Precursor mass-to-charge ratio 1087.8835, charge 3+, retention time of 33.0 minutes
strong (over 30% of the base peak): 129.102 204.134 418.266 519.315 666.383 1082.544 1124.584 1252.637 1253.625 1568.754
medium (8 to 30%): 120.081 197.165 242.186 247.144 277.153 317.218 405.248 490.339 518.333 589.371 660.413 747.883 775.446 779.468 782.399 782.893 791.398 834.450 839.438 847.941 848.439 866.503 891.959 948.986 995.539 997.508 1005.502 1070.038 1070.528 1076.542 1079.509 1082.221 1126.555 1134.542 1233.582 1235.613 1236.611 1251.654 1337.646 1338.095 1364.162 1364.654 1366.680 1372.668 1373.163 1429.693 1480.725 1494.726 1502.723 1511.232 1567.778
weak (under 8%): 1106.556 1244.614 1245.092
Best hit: KIYIAADKSNFNESLSNNQEESIFTTLGK
Match confidence: 0.99
Explained intensity: 66%
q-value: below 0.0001
Protein match: DUF7088 domain-containing protein (Amuc_0005, B2UL63)
Taxon: Akkermansia muciniphila
Observed mass: 3260.629 Da
Residues whose order the peaks leave open: K1-I2, D7-N10, F11-E13, G28-K29
Matched peaks: y2+ = 204.134; y3+ = 317.218; y4+ = 418.266; y5+ = 519.315; y6+ = 666.383; y7+ = 779.468; y8+ = 866.503; y9+ = 995.539; y10+ = 1124.584; y11+ = 1252.637; y12+ = 1366.680; y13+ = 1480.725; y14+ = 1567.778; y19++ = 1079.509; y25++ = 1372.668; b2+ = 242.186; b3+ = 405.248; b4+ = 518.333; b5+ = 589.371; b6+ = 660.413; b13++ = 747.883; b14++ = 791.398; b15++ = 847.941; b18++ = 1005.502; y1-H2O+ = 129.102; y11-NH3+ = 1235.613; b14-H2O++ = 782.399; b14-NH3++ = 782.893; b15-NH3++ = 839.438; b22-NH3++ = 1233.582; a4+ = 490.339; IY internal = 277.153; F immonium = 120.081; b15++ iso1 = 848.439; y11-NH3+ iso1 = 1236.611; y25++ iso1 = 1373.163

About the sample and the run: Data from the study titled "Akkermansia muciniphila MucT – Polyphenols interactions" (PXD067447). Taxonomy: Akkermansia muciniphila ATCC BAA-835. Conditions of this sample: strain: MucT (ATCC BAA-835); material: cells; medium: basal medium; treatment: vehicle control; time: 21 h. Enzyme: trypsin. Tandem mass spectra were obtained on Orbitrap Exploris 480 by means of HCD fragmentation.